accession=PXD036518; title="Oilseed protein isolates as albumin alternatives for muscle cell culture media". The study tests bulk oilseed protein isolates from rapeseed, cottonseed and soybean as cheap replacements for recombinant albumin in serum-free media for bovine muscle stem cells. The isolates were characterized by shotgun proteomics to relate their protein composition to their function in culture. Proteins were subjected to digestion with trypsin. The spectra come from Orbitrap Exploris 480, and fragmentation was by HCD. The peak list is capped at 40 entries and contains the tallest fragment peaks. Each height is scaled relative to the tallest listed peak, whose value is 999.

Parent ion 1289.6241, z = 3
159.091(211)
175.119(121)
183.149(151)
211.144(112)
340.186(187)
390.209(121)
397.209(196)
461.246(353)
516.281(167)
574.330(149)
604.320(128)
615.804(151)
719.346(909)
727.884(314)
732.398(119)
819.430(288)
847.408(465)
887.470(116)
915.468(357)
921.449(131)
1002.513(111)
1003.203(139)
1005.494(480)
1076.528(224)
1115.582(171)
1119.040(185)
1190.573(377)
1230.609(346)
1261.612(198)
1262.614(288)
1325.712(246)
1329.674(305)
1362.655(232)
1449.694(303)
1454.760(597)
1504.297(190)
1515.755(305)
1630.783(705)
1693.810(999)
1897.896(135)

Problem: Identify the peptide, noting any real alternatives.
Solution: RSNVFDPVSLDVWDPLEGFPFSTANAGESSAIANTR (0.99)

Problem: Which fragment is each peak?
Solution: 1693.810 y17; 719.346 b6; 1630.783 b14; 1005.494 y10; 847.408 y17++; 1190.573 y12; 915.468 b8; 461.246 y4; 1230.609 b11; 1515.755 b13; 1329.674 b12; 1449.694 y15; 1262.614 y13 13C; 819.430 y8; 1362.655 y14; 1076.528 y11; 159.091 Imm-W; 1261.612 y13; 397.209 internal PLEG; 340.186 internal PLE; 1119.040 y22++; 1115.582 b10; 183.149 internal PL-CO; 615.804 b11++; 574.330 y5; 1897.896 y19; 604.320 b5; 390.209 y3; 175.119 y1; 732.398 y7; 887.470 a8; 211.144 internal PL

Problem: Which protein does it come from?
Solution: Uncharacterized protein (LOC100500307, A0A0R0L186, Glycine max), residues 12 to 47.